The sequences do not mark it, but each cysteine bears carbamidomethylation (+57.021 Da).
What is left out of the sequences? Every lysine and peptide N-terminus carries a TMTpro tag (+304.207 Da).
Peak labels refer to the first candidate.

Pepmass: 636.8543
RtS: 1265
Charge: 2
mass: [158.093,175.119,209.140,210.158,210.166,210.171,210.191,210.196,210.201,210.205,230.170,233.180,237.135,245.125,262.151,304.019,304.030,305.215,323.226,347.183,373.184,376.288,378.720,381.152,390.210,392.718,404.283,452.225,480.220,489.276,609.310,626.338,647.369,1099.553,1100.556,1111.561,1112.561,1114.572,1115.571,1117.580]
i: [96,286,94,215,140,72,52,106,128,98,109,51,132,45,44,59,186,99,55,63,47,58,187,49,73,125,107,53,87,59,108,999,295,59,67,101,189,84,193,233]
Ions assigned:
ion	m/z
y1	175.119
y2	262.151
y3	390.210
y4	489.276
y5	626.338
b1	404.283
b3	647.369
b4^2	392.718
y1-17	158.093
y2-17	245.125
y3-17	373.184
y5-17	609.310
a1	376.288
internal-HV-28	209.140
internal-HV	237.135
internal-QDH	381.152
internal-HVQS	452.225
internal-QDHV	480.220
cleaved tag	305.215
Peptide call: VQDHVQSR [0.99]
Modifications: only the fixed ones
Calculated mass: 1271.6907 Da
Matched intensity: 54%
Backbone bonds with an ion: 6 of 7
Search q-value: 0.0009
Measured neutral mass: 1271.694 Da
Order taken from the database: Q2-D3

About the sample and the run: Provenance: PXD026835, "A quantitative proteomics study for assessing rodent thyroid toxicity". Organism of origin: Rattus norvegicus. Sample conditions: strain: Wistar (RjHan:WI), male; material: liver; fraction: 1. Digest: trypsin. Spectra from Q Exactive HF, fragmentation method HCD.